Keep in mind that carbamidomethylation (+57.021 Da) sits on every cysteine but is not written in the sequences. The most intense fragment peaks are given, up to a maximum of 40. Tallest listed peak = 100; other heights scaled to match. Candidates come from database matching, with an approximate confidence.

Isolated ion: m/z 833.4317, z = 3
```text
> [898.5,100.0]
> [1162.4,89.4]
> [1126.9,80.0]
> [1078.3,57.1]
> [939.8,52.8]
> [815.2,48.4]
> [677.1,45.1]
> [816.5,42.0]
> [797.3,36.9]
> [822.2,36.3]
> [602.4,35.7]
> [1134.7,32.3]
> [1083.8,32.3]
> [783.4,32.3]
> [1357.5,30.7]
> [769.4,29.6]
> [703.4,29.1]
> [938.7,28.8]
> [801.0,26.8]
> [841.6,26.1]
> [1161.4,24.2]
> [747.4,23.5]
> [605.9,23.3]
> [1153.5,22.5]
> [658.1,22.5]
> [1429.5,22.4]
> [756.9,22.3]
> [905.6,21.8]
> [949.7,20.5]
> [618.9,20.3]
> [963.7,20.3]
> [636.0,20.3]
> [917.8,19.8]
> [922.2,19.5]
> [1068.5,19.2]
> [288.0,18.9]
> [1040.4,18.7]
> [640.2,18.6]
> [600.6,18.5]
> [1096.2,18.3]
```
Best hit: LVSIVDSLHLEM(+15.99)EEALTEQVAR 35%
Measured neutral mass: 2497.273 Da
Fragment assignments:
b(16) 2+: 898.5
b(21) 2+: 1162.4
b(20) 2+: 1126.9
b(12) 2+: 677.1
b(14)-H2O 2+: 797.3
y(5): 602.4
y(6): 703.4
b(19)-H2O 2+: 1068.5

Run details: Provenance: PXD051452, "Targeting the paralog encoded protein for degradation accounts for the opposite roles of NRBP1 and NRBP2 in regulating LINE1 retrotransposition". Species of origin: Homo sapiens. Recorded for this sample: strain: MCF-7; material: cells; extract: immunoprecipitate, in-gel trypsin digest. The proteins were cleaved with trypsin. Expect fragment mass errors of up to 0.5 m/z.